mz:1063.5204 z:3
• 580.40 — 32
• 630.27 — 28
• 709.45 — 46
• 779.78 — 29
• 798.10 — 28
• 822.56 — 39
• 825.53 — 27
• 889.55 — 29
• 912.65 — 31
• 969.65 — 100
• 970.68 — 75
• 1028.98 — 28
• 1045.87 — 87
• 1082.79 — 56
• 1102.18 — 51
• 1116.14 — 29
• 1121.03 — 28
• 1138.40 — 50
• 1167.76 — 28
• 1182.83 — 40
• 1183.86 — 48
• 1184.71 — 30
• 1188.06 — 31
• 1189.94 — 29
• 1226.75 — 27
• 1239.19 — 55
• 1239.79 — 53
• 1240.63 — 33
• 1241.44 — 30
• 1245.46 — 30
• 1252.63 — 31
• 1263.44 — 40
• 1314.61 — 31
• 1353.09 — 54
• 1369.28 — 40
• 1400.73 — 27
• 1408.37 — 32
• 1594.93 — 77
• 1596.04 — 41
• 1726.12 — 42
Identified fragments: 969.65 y7, 1594.93 y13 or b14, 970.68 y7 isotope, 1082.79 y8, 1239.19 y20++, 1353.09 y22++, 1183.86 y9, 709.45 y5, 1182.83 y19++, 1369.28 b24++, 822.56 y6, 580.40 y4, 912.65 b9, 1184.71 y9 isotope, 798.10 y13++ or b14++, 825.53 b8
Proposed peptide: GADIQNILSFEKDYPEANTIFLEQNYR [high, 90%]
Mods: none
Intensity explained: 47%
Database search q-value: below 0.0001
Measured neutral mass: 3187.539 Da
Residues the ladder does not order: G1-Q5, N6-I7, F10-N18, N25-R27

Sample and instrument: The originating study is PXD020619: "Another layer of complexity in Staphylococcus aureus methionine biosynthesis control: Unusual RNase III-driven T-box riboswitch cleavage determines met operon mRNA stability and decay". Sample from Staphylococcus aureus subsp. aureus str. Newman. The protein sample was treated with trypsin for digestion. Peptide fragmentation: CID. Fragments were measured at unit resolution, so match them within 0.5 m/z.